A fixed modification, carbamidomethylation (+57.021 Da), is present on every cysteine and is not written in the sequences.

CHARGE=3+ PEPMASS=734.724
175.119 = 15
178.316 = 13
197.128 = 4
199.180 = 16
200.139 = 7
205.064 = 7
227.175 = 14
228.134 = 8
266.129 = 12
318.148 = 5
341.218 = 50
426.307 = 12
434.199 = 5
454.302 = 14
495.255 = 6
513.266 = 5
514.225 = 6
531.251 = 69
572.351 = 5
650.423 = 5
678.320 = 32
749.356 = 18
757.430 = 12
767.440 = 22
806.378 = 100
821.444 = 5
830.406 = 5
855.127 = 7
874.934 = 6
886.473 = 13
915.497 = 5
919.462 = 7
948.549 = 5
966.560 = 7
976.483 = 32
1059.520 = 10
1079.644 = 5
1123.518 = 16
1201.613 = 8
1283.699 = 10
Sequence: LLNLPVTNTLM[+15.9949]GLGAFPGSDR
Reliability: 0.99
Mods: oxidation on M11; Backbone bonds with an ion: 14 of 20; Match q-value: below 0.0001; Precursor neutral mass: 2201.150 Da; Stretches of unproven order: P5-V6, T7-T9, G18-D20
Fragment assignments: 175.119 [y1], 434.199 [y4], 531.251 [y5], 266.129 [y5 2+], 678.320 [y6], 749.356 [y7], 806.378 [y8], 919.462 [y9], 976.483 [y10], 1123.518 [y11], 874.934 [y17 2+], 227.175 [b2], 341.218 [b3], 454.302 [b4], 650.423 [b6], 966.560 [b9], 1079.644 [b10], 1283.699 [b12], 514.225 [y5-NH3], 1059.520 [y11-CH4SO], 948.549 [b9-H2O], 199.180 [a2], 426.307 [a4], 197.128 [internal PV], 200.139 [internal LN-CO], 205.064 [internal M[+15.9949]G], 228.134 [internal LN], 318.148 [internal LM[+15.9949]G], 513.266 [internal PVTNT]

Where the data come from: The sample: organism: Homo sapiens; method: Orbitrap Fusion Lumos, trypsin digest, EThcD. The digestion used trypsin. Fragmented by HCD.